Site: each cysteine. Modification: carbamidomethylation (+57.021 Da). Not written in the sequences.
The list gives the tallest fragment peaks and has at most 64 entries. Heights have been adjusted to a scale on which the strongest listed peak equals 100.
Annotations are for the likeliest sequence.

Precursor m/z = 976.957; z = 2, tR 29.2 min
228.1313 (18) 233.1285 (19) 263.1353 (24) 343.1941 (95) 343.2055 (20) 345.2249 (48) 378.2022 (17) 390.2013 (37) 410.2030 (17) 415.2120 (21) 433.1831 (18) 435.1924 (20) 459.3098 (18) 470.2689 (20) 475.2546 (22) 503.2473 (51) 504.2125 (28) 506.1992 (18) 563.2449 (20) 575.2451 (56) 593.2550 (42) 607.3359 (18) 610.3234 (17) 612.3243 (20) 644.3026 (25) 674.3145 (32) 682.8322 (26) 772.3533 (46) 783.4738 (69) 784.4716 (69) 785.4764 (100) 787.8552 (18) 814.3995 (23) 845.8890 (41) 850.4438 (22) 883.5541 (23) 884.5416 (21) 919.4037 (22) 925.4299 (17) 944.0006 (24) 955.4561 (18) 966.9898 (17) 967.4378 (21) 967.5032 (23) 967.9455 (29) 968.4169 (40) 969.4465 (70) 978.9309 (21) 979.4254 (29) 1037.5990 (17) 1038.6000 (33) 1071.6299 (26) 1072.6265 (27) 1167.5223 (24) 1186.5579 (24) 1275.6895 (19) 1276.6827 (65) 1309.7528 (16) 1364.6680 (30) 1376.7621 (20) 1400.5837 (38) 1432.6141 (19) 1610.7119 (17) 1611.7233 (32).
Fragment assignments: 343.1941: y3, 845.8890: b16-NH3++, 919.4037: b9, 967.9455: precursor-H2O++, 1400.5837: b13, 1610.7119: b15, 1611.7233: b15 M+1
Likeliest peptide: GKNM[Oxidation]CGLAACASYPIPQV 0.60
Neutral mass: 1951.899 Da

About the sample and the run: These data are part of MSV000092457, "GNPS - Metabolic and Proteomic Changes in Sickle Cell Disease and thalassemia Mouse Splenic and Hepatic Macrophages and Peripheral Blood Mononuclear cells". The sample originates from Mus musculus. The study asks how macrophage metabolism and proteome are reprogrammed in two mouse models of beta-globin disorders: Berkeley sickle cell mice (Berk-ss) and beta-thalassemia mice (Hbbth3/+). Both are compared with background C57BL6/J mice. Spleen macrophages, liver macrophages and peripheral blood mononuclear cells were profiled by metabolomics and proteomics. The peptides come from proteins digested with trypsin. The instrument in this experiment was timsTOF Pro 2.